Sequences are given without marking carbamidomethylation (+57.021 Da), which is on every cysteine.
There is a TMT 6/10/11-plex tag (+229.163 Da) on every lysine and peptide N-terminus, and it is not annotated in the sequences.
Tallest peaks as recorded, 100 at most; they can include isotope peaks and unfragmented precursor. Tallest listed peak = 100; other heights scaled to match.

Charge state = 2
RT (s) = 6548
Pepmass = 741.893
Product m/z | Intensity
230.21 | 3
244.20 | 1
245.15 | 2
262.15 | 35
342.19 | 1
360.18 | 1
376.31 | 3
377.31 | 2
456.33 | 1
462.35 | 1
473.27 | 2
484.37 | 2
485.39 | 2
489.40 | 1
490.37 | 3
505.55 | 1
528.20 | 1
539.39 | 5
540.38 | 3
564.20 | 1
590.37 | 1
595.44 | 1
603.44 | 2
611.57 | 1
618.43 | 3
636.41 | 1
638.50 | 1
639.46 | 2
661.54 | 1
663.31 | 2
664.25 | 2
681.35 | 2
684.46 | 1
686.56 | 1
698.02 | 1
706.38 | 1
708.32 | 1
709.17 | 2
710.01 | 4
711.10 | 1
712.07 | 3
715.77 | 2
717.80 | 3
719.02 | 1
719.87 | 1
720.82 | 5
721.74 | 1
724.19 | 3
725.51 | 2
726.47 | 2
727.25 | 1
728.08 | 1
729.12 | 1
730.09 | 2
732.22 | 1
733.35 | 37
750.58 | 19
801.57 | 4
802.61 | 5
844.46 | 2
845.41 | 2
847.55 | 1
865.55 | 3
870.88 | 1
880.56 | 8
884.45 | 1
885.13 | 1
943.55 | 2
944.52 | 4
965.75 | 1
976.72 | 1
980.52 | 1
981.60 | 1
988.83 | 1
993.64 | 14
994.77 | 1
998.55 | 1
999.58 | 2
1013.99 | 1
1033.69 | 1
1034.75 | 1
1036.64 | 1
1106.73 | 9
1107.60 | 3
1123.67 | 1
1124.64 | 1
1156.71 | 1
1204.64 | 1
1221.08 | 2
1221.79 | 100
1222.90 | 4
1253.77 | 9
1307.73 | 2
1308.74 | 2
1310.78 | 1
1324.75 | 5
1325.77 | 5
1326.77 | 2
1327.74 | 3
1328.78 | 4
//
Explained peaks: {"262.15": "y2", "377.31": "y3", "618.43": "b3", "750.58": "y6", "865.55": "y7", "880.56": "b5", "993.64": "y8 or b6", "1106.73": "b7", "1107.60": "b7 13C", "1221.79": "b8", "1222.90": "b8 13C", "1308.74": "b9"}
First choice: PYQDFIIDSR
Match confidence: very strong, 99%
Formula: C65[13C]4H104N15[15N]O20 | Theoretical neutral mass: 1481.7717 Da | Matched intensity: 51% | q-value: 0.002 | Protein: CCA tRNA nucleotidyltransferase 1, mitochondrial (TRNT1, Q96Q11)

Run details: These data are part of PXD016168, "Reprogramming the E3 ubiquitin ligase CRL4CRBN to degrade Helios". Derived from Homo sapiens. The sample: run type: fraction series; strain: Jurkat; material: cells; health: T-cell acute lymphoblastic leukemia cell line; time: 4 hours; tmt channels: vehicle (DMSO) x3, ALV1 1 µM, ALV2 1 µM; fraction: 18. Proteolysis: trypsin. Which instrument and fragmentation? Orbitrap Fusion Lumos and CID. Fragment m/z values are accurate only to about 0.5.